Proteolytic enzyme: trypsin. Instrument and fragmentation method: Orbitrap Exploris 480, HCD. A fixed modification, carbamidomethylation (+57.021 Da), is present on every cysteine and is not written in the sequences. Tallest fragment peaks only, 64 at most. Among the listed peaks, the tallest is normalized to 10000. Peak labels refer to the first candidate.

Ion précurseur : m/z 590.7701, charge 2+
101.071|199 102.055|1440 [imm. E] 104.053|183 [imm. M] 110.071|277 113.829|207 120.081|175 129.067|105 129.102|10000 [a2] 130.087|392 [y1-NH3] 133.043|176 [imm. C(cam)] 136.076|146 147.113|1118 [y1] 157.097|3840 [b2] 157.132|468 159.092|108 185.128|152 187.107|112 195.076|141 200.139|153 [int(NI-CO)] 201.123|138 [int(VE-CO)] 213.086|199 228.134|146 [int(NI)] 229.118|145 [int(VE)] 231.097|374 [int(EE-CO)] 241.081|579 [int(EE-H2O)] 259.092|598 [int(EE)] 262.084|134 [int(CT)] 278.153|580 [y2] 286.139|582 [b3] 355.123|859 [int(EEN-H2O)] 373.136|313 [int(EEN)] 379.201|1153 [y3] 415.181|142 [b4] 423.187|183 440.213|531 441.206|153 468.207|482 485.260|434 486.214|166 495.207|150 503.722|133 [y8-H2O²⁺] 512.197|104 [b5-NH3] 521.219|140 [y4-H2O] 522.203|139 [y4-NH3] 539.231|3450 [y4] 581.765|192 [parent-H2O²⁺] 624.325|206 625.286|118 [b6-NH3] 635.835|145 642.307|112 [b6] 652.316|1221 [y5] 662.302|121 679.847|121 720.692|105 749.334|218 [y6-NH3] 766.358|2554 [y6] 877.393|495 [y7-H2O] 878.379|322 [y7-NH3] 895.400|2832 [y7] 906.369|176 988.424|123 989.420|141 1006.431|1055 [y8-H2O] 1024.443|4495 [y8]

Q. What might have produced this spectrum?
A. GVEENICTMK - 99%

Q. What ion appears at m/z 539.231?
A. m/z 539.231, ion y4, the last 4 residues (CTMK), charge 1+.

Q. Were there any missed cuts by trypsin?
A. Zero missed sites.

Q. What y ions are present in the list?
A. y1, y2, y3, y4, y5, y6, y7 and y8.

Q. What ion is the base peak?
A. m/z 129.102 corresponds to a2, i.e. the first 2 residues (GV), charge 1+, minus CO.